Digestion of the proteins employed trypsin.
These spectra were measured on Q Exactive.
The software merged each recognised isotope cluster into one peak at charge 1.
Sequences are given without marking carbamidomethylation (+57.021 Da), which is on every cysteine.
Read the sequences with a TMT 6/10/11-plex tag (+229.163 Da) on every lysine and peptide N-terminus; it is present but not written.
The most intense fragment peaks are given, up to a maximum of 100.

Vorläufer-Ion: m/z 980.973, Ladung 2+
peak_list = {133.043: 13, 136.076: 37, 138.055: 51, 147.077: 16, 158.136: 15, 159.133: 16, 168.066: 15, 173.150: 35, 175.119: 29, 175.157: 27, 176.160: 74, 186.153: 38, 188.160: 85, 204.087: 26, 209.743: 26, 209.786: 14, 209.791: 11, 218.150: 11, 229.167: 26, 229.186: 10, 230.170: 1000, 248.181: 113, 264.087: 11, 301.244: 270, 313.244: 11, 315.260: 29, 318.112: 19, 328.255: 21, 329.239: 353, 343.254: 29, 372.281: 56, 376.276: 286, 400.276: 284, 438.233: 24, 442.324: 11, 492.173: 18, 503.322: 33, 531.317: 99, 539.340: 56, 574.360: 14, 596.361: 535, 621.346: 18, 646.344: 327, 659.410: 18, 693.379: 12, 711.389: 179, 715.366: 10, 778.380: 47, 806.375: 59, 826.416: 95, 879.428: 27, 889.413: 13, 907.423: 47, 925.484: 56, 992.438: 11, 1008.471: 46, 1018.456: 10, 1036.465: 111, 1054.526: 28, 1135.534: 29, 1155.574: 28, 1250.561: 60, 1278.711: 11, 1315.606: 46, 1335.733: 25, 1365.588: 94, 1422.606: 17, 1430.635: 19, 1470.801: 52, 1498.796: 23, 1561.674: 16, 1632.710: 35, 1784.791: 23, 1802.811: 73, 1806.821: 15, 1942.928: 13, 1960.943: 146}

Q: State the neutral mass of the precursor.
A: Multiplying (m/z − 1.00728) by 2 gives a neutral mass of 1959.931 Da.

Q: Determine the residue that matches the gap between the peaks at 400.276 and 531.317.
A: The gap equals 131.041 and corresponds to methionine (M), which has a residue mass of 131.040.

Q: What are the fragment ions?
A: 376.276 [y1 +K], 539.340 [y2 +Y], 596.361 [y3 +G], 711.389 [y4 +N[+0.9840]], 826.416 [y5 +D], 925.484 [y6 +V], 1054.526 [y7 +E], 1155.574 [y8 +T], 1315.606 [y9 +C], 1430.635 [y10 +D], 1561.674 [y11 +M], 1632.710 [y12 +A], 329.239 [b1 +V], 400.276 [b2 +A], 531.317 [b3 +M], 646.344 [b4 +D], 806.375 [b5 +C], 907.423 [b6 +T], 1036.465 [b7 +E], 1135.534 [b8 +V], 1250.561 [b9 +D], 1365.588 [b10 +N[+0.9840]], 1422.606 [b11 +G], 693.379 [y4-H2O], 889.413 [b6-H2O], 1018.456 [b7-H2O], 301.244 [a1], 372.281 [a2], 503.322 [a3], 778.380 [a5], 879.428 [a6], 1008.471 [a7], 1960.943 [parent], 318.112 [internal AMD], 133.043 [imm. C(cam)], 136.076 [imm. Y], 230.170 [tag ion]

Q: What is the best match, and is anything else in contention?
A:
* VAMDCTEVDN[+0.9840]GYK [99%]

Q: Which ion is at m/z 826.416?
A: The m/z 826.416 peak is y5, meaning the last 5 residues (DNGYK), charge 1+.